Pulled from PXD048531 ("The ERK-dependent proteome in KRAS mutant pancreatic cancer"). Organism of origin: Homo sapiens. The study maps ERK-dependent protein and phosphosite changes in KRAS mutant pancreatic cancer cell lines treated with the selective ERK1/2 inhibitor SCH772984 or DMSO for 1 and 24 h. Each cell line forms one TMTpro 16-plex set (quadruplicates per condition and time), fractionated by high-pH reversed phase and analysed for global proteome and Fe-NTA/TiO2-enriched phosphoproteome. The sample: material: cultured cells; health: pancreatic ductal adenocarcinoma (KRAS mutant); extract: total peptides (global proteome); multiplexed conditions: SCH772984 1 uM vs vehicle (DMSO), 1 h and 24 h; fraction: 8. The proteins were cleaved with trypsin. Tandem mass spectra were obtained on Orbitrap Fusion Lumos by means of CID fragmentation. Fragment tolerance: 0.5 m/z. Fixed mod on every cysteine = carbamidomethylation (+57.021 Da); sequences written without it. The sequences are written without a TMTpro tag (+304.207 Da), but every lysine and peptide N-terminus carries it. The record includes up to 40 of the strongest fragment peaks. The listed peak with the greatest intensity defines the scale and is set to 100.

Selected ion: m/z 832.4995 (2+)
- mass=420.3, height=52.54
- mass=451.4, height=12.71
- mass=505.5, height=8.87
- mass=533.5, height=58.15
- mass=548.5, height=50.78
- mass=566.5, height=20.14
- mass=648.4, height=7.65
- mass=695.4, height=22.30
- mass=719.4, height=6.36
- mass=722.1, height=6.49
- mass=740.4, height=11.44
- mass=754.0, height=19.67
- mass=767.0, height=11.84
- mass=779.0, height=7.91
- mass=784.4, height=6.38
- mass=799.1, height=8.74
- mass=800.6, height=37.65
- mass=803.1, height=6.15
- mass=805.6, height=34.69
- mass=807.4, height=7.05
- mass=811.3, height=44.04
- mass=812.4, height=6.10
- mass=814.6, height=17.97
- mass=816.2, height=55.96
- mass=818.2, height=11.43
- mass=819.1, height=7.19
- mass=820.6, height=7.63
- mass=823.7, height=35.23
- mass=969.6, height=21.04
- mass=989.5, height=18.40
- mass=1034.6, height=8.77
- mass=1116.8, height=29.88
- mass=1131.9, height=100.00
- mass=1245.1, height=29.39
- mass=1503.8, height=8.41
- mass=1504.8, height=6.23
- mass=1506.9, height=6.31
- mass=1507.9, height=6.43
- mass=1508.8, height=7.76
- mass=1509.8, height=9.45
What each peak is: y1 = 451.4, y2 = 548.5, y3 = 695.4, y6 = 1034.6, y7 = 1131.9, y7(2+) = 566.5, y8 = 1245.1, b1 = 420.3, b2 = 533.5, b6 = 969.6, b7 = 1116.8, a2 = 505.5, precursor-H2O(2+) = 823.7
Candidate peptides:
* DIPPLEFPK (confident)
Mods: only the fixed ones
Chemical formula: C67[13C]14H128N12[15N]4O20
Monoisotopic mass: 1662.9842 Da
Mass error: +0.2 ppm
Bond coverage: 6 of 8
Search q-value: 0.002
Organism: Homo sapiens
Observed mass: 1662.984 Da
Residues whose order the peaks leave open: P4-E6